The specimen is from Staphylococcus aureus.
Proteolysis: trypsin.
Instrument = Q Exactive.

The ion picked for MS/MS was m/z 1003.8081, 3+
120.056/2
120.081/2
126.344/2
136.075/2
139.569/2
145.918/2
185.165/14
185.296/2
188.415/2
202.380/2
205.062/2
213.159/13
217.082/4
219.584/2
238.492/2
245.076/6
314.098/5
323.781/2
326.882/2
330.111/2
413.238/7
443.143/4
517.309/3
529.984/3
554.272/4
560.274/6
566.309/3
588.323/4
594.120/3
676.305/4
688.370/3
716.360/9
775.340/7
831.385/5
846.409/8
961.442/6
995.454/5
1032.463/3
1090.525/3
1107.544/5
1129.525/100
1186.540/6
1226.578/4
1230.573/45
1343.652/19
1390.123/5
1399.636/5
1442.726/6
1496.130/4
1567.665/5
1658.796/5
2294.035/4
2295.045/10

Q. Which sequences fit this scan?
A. {"VLEAM(+15.99)GVDYIDESEVLTPADEEYHLR": "99%"}

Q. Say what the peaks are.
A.
* 588.323 = y4
* 846.409 = y6
* 961.442 = y7
* 1032.463 = y8
* 1129.525 = y9
* 1230.573 = y10
* 1343.652 = y11
* 1442.726 = y12
* 1658.796 = y14
* 2294.035 = y19
* 213.159 = b2
* 413.238 = b4
* 560.274 = b5
* 716.360 = b7
* 831.385 = b8
* 1107.544 = b10
* 1567.665 = b14
* 1390.123 = y24-18^2+
* 185.165 = a2
* 688.370 = a7
* 205.062 = int(M(+15.99)G)
* 217.082 = int(ES)
* 245.076 = int(DE)
* 136.075 = immonium Y
* 2295.045 = y19 M+1

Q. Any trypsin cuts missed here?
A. No site was missed.

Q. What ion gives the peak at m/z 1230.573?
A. m/z 1230.573: y10, the last 10 residues (TPADEEYHLR), charge 1+.

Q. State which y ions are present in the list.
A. y4, y6, y7, y8, y9, y10, y11, y12, y14 and y19.

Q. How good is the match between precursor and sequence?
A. Error in ppm: +2.1 (calculated m/z 1003.8060).